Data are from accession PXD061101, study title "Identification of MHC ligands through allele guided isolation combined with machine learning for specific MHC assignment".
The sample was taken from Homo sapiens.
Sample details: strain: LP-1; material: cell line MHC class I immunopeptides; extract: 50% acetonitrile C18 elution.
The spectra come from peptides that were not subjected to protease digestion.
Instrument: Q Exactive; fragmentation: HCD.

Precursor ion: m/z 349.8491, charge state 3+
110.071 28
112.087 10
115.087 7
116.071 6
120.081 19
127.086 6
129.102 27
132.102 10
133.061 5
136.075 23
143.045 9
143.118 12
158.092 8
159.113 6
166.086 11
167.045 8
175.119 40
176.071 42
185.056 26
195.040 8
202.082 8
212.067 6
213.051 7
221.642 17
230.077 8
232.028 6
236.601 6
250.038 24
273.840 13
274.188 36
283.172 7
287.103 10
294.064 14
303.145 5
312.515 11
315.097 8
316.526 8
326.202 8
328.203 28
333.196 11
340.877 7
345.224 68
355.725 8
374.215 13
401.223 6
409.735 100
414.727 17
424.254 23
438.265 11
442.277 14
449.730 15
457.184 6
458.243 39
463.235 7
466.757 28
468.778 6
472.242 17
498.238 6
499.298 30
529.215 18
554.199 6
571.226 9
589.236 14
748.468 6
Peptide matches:
#1 DNYRGPAVR | 99%
PTMs: none; Monoisotopic mass: 1046.5257 Da; Error: -0.3 ppm; Explained intensity: 48%; Measured neutral mass: 1046.525 Da
Ions assigned:
immonium R-17: 112.09
immonium Y: 136.08
y1-17: 158.09
y1: 175.12
a2: 202.08
b2-18: 212.07
b2-17: 213.05
y4^2+: 221.64
b2: 230.08
y2: 274.19
y6^2+: 328.20
y3: 345.22
y7-17^2+: 401.22
y7^2+: 409.74
y4: 442.28
y8-17^2+: 458.24
y8^2+: 466.76
y5: 499.30
b5-17: 589.24